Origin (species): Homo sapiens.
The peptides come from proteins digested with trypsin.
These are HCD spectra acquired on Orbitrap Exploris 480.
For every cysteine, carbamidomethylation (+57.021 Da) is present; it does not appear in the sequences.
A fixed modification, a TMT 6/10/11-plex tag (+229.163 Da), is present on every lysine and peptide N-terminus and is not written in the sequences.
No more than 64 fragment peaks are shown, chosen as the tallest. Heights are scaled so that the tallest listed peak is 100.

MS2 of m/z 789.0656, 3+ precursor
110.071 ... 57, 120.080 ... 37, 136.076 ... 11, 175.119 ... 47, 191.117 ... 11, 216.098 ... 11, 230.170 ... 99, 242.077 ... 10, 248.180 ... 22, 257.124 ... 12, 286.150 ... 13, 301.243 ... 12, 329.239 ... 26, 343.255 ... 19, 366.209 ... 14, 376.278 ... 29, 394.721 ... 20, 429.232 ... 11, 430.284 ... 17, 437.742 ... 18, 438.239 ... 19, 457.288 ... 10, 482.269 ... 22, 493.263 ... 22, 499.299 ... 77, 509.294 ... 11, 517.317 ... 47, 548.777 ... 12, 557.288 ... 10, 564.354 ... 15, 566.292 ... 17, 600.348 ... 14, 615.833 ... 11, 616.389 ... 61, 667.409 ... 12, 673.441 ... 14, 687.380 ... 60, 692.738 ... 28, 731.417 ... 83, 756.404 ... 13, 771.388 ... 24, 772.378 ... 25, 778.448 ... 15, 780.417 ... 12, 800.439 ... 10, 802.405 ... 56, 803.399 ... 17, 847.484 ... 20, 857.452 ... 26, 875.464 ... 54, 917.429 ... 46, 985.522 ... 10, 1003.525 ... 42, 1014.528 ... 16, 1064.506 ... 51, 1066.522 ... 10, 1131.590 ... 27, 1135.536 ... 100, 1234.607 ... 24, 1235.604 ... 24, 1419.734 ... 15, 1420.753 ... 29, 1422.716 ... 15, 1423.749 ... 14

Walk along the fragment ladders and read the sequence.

The uncharged mass of the precursor at m/z 789.0656 (3+) is 2364.175 Da.

y series, read from the C-terminus, beginning at water plus a proton (19.018):
y1 175.119: +156.101 = R
y ion 499.299: +324.180 = an unresolved gap
y ion 600.348: +101.049 = T
y ion 687.380: +87.032 = S
y ion 802.405: +115.025 = D
y ion 917.429: +115.024 = D
y ion 1064.506: +147.077 = F
y ion 1135.536: +71.030 = A
y ion 1234.607: +99.071 = V
Taking the last y ion from MH+ leaves 1130.58 = an unresolved gap

The b series goes from the N-terminus, and its starting value is a proton (1.007):
b1 329.239: +328.232 = V with the terminal +229.16
b2 430.284: +101.045 = T
b3 517.317: +87.033 = S
b4 616.389: +99.072 = V
b5 731.417: +115.028 = D
b7 875.464: +144.047 = a mass that would fit G + S
b8 1003.525: +128.061 = Q
b9 1131.590: +128.065 = Q

Putting the steps together: VTSVD(144.047 Da)QQVAFDDST(324.180 Da)R. This is not a full sequence.

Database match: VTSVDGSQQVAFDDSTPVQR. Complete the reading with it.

GS weighs 144.053, for the gap of 144.047.
PVQ weighs 324.180, for the gap of 324.180.
Whole peptide: calculated 2364.176 Da, measured 2364.175.

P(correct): 99%
Fragment matches:
120.080  F immonium
175.119  y_1
216.098  internal SQ
230.170  intact tag
257.124  internal QQ
286.150  y_2-NH3
301.243  a_1
329.239  b_1
430.284  b_2
482.269  y_4-NH3
499.299  y_4
517.317  b_3
600.348  y_5
616.389  b_4
687.380  y_6
731.417  b_5
802.405  y_7
857.452  b_7-H2O
875.464  b_7
917.429  y_8
985.522  b_8-H2O
1003.525  b_8
1064.506  y_9
1131.590  b_9
1135.536  y_10
1234.607  y_11
1235.604  y_11 13C